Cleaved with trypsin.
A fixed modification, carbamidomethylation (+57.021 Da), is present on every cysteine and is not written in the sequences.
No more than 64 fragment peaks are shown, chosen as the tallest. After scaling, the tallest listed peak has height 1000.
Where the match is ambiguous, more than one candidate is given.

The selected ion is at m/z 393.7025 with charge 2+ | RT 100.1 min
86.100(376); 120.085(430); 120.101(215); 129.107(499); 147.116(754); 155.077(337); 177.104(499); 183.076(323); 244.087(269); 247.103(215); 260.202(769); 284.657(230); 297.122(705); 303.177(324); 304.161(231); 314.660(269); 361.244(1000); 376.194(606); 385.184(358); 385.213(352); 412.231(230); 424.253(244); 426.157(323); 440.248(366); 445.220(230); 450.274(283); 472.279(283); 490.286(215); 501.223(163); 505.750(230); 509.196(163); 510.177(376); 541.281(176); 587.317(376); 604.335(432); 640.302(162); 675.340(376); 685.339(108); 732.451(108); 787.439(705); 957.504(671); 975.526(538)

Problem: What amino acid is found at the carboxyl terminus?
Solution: It is lysine (K).

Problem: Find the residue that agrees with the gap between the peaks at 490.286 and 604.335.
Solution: The gap equals 114.049 and corresponds to asparagine (N), which has a residue mass of 114.043.

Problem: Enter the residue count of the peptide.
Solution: Number of residues: 7.

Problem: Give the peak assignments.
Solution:
y2 +LK 260.20
y3 +T 361.24
y4 +E 490.29
y5 +N 604.34
b2 +[-17.0265]-QA 183.08
b3 +N 297.12
b4 +E 426.16
b6 +TL 640.30
y4-H2O 472.28
b5-H2O 509.20
b5-NH3 510.18
prec-NH3^2+ 385.18

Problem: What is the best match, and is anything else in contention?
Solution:
1. [-17.0265]-QANETLK - 0.98

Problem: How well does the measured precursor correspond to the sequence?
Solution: Error -1.9 ppm vs. calculated m/z 393.7032.

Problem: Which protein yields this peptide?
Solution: Small ribosomal subunit protein uS2 (rpsB, P56009, Helicobacter pylori), residues 73 to 79.

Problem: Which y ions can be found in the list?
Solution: y2, y3, y4 and y5.

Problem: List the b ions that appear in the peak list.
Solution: b2, b3, b4 and b6.